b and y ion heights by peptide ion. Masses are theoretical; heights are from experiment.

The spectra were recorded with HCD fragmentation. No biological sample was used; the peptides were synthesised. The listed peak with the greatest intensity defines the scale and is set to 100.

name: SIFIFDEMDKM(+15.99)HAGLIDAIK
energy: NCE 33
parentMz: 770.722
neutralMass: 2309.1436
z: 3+
peaks:
  147.11: 36  # y1
  201.12: 100  # b2
  260.20: 17  # y2
  331.23: 30  # y3
  348.19: 89  # b3
  446.26: 20  # y4
  461.28: 10  # b4
  469.28: 2  # y9^2
  559.34: 10  # y5
  606.84: 11  # y11^2
  664.36: 7  # y12^2
  672.43: 2  # y6
  729.45: 26  # y7
  729.88: 10  # y13^2
  794.40: 17  # y14^2
  800.49: 22  # y8
  851.91: 22  # y15^2
  852.41: 27  # b7
  925.44: 51  # y16^2
  937.55: 26  # y9
  981.99: 12  # y17^2
  1025.98: 3  # b18^2
  1055.52: 19  # y18^2
  1084.58: 8  # y10
  1212.68: 3  # y11
  1327.70: 3  # y12

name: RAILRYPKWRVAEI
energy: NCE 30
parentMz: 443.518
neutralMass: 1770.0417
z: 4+
peaks:
  132.10: 13  # y1
  305.71: 6  # b5^2
  387.24: 6  # b6^2
  435.77: 3  # b7^2
  447.61: 6  # b10^3
  480.63: 4  # b11^3
  499.82: 6  # b8^2
  504.31: 16  # b12^3
  538.99: 6  # y13^3
  547.32: 100  # b13^3
  587.35: 1  # y5
  773.43: 3  # y6

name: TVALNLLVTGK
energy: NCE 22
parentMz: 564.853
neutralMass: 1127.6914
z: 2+
peaks:
  201.12: 44  # b2
  204.13: 3  # y2
  272.16: 15  # b3
  305.18: 9  # y3
  385.24: 4  # b4
  404.25: 6  # y4
  464.79: 7  # y9^2
  499.29: 1  # b5
  514.33: 2  # y10^2
  517.33: 7  # y5
  612.37: 2  # b6
  630.42: 5  # y6
  725.46: 2  # b7
  744.46: 19  # y7
  857.55: 15  # y8
  928.58: 100  # y9

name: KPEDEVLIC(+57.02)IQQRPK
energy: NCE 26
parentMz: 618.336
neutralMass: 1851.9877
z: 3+
peaks:
  147.11: 1  # y1
  226.15: 10  # b2
  244.17: 10  # y2
  264.67: 1  # y4^2
  328.70: 4  # y5^2
  355.20: 1  # b3
  385.24: 7  # y6^2
  400.27: 7  # y3
  406.21: 4  # b7^2
  462.76: 4  # b8^2
  465.25: 19  # y7^2
  470.22: 2  # b4
  521.79: 13  # y8^2
  528.33: 17  # y4
  542.77: 6  # b9^2
  578.34: 4  # y9^2
  599.27: 4  # b5
  627.87: 3  # y10^2
  656.38: 34  # y5
  698.34: 22  # b6
  749.91: 9  # y12^2
  769.47: 21  # y6
  805.42: 12  # b13^2
  811.42: 37  # b7
  814.43: 23  # y13^2
  853.95: 1  # b14^2
  862.95: 100  # y14^2
  924.50: 19  # b8
  929.50: 33  # y7
  1042.58: 7  # y8
  1084.53: 9  # b9
  1155.67: 2  # y9
  1197.62: 3  # b10

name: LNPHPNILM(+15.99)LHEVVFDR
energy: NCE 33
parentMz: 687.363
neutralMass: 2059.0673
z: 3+
peaks:
  175.12: 69  # y1
  219.11: 6  # y3^2
  228.13: 37  # b2
  290.15: 6  # y2
  325.19: 41  # b3
  437.21: 8  # y3
  451.23: 16  # y7^2
  462.25: 14  # b4
  536.28: 24  # y4
  581.29: 6  # y9^2
  635.35: 41  # y5
  637.83: 10  # y10^2
  751.40: 12  # y12^2
  764.39: 59  # y6
  799.92: 100  # y13^2
  812.44: 8  # b14^2
  868.45: 8  # y14^2
  899.51: 8  # b8
  901.45: 51  # y7
  1014.54: 24  # y8
  1046.55: 6  # b9
  1161.57: 12  # y9
  1274.66: 10  # y10
  1598.84: 8  # y13

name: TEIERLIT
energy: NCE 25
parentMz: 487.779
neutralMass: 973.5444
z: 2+
peaks:
  120.07: 14  # y1
  231.10: 58  # b2
  233.15: 5  # y2
  315.17: 3  # b5^2
  344.18: 4  # b3
  371.71: 20  # b6^2
  372.73: 5  # y6^2
  428.25: 7  # b7^2
  502.33: 6  # y4
  629.33: 7  # b5
  631.38: 29  # y5
  742.41: 39  # b6
  744.46: 100  # y6
  855.49: 24  # b7
  873.50: 6  # y7

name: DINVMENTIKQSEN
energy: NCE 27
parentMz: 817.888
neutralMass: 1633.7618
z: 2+
peaks:
  133.06: 34  # y1
  229.12: 26  # b2
  262.10: 5  # y2
  343.16: 100  # b3
  349.14: 10  # y3
  442.23: 53  # b4
  477.19: 10  # y4
  573.27: 11  # b5
  597.28: 3  # y10^2
  605.29: 55  # y5
  687.34: 8  # b12^2
  702.31: 10  # b6
  718.37: 16  # y6
  751.86: 5  # b13^2
  760.37: 8  # y13^2
  819.42: 13  # y7
  917.40: 15  # b8
  933.46: 15  # y8
  1030.49: 6  # b9
  1062.51: 31  # y9
  1193.55: 42  # y10
  1286.64: 8  # b11
  1292.62: 6  # y11

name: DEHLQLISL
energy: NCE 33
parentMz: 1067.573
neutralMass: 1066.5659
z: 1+
peaks:
  219.13: 1  # y2
  382.14: 100  # b3
  495.22: 50  # b4
  623.28: 84  # b5
  736.36: 51  # b6
  823.50: 1  # y7
  849.45: 10  # b7
  936.48: 2  # b8

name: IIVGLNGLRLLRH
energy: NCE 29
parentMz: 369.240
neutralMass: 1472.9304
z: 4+
peaks:
  156.08: 8  # y1
  227.18: 12  # b2
  383.27: 5  # b4
  404.27: 2  # y6^2
  425.26: 1  # y3
  432.78: 13  # y7^2
  489.80: 30  # y8^2
  538.35: 3  # y4
  546.34: 14  # y9^2
  574.85: 100  # y10^2
  624.39: 12  # y11^2

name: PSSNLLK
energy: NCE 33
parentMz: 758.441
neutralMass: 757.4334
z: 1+
peaks:
  147.11: 9  # y1
  185.09: 12  # b2
  260.20: 15  # y2
  272.12: 10  # b3
  373.28: 13  # y3
  386.17: 86  # b4
  487.32: 10  # y4
  499.25: 100  # b5
  574.36: 17  # y5
  612.34: 29  # b6
  661.39: 16  # y6

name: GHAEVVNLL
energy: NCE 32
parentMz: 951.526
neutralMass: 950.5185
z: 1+
peaks:
  195.09: 52  # b2
  266.12: 40  # b3
  395.17: 100  # b4
  494.24: 93  # b5
  593.30: 54  # b6
  707.35: 34  # b7
  820.43: 27  # b8

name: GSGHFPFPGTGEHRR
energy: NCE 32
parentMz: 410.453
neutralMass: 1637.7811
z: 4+
peaks:
  145.06: 1  # b2
  175.12: 14  # y1
  234.64: 5  # y3^2
  292.13: 3  # b6^2
  303.83: 10  # y8^3
  327.68: 2  # y5^2
  339.14: 3  # b4
  378.20: 6  # y6^2
  406.71: 35  # y7^2
  414.20: 3  # b8^2
  434.22: 2  # y11^3
  455.24: 100  # y8^2
  468.28: 3  # y3
  486.21: 9  # b5
  528.77: 2  # y9^2
  577.30: 4  # y10^2
  583.26: 6  # b6
  730.33: 4  # b7

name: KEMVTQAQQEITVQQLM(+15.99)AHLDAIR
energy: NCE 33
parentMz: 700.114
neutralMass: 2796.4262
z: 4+
peaks:
  175.12: 100  # y1
  258.14: 14  # b2
  288.20: 14  # y2
  359.24: 41  # y3
  389.19: 14  # b3
  394.70: 14  # b7^2
  458.73: 14  # b8^2
  471.74: 18  # y8^2
  474.27: 27  # y4
  488.25: 41  # b4
  528.29: 23  # y9^2
  587.28: 18  # b10^2
  589.30: 23  # b5
  592.32: 27  # y10^2
  656.35: 59  # y11^2
  694.35: 23  # b12^2
  705.88: 41  # y12^2
  717.36: 50  # b6
  724.41: 77  # y6
  756.40: 64  # y13^2
  788.40: 45  # b7
  795.45: 32  # y7
  812.95: 27  # y14^2
  877.47: 27  # y15^2
  916.46: 36  # b8
  941.50: 14  # y16^2
  942.48: 32  # y8
  1044.51: 14  # b9
  1055.57: 18  # y9
  1173.56: 14  # b10
  1183.63: 14  # y10
  1311.68: 14  # y11